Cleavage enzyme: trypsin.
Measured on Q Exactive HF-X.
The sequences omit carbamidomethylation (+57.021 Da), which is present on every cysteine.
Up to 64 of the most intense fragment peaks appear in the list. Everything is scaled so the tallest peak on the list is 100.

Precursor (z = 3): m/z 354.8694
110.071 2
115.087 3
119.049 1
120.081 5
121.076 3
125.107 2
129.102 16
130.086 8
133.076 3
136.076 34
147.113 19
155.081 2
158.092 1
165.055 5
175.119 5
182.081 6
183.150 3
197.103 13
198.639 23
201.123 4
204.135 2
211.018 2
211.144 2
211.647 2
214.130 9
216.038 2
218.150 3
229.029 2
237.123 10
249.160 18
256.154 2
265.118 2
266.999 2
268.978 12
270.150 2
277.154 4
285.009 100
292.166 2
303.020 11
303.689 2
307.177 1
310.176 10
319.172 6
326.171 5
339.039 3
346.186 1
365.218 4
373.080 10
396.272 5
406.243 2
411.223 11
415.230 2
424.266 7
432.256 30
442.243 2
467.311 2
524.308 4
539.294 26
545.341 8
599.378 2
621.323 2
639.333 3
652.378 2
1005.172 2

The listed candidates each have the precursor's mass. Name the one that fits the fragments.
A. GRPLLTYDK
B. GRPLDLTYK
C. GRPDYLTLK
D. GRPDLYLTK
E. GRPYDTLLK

Pick B, GRPLDLTYK. b and y ions with a match: 4 for A, 10 for B, 2 for C, 5 for D and 2 for E.

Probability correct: 99%
Assignments:
  136.076 imm Y
  539.294 b5
  147.113 y1
  129.102 y1-H2O
  197.103 b2-NH3
  411.223 y3
  310.176 y2
  214.130 b2
  130.086 y1-NH3
  424.266 b4
  326.171 internal-PLD
  396.272 a4
  524.308 y4
  639.333 y5
  270.150 b5++
  652.378 b6
  292.166 y2-H2O
  621.323 y5-H2O